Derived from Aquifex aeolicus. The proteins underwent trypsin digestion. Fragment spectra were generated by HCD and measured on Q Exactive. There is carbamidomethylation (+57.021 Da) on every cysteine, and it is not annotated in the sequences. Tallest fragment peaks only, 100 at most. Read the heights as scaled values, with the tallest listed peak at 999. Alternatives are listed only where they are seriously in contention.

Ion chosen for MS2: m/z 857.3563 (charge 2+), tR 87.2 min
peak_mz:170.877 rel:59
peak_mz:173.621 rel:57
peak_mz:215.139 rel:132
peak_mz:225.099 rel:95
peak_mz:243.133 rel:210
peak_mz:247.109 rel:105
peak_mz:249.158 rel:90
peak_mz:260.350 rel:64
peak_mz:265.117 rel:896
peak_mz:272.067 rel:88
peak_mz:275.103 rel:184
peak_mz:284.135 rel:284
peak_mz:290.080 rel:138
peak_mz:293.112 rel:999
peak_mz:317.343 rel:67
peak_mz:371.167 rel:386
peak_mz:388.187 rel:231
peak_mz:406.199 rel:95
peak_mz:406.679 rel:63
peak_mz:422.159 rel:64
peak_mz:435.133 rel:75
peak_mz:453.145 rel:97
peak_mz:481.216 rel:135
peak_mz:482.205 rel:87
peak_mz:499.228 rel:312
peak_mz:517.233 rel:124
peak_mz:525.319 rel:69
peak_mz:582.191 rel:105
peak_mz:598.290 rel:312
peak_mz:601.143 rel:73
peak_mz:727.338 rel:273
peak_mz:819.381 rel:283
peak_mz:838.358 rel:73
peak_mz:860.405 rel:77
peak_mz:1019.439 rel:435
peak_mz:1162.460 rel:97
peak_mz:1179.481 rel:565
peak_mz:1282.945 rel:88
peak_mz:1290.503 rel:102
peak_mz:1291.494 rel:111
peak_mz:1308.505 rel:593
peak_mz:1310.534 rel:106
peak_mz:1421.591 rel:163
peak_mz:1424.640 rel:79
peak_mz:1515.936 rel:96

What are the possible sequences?
EYIECYEEVQSHQ
Confidence: 0.99

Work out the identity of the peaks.
b(2) = 293.112; a(2) = 265.117; y(10) = 1308.505; y(9) = 1179.481; y(8) = 1019.439; y(3) = 371.167; y(5) = 598.290; y(4) = 499.228; y(2) = 284.135; y(6) = 727.338; b(3)-H2O = 388.187; int IE = 243.133; b(2)-H2O = 275.103; y(11) = 1421.591; int EC = 290.080; y(4)-H2O = 481.216; int IE-CO = 215.139; b(4)-H2O = 517.233; y(10)-NH3 = 1291.494; y(10)-H2O = 1290.503; int ECY = 453.145; y(9)-NH3 = 1162.460; b(3) = 406.199; int SH = 225.099; int EC-H2O = 272.067; y(4)-NH3 = 482.205; int ECY-H2O = 435.133; y(7)-H2O = 838.358

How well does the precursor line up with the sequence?
Calculation gives m/z 857.3567, hence an error of -0.4 ppm.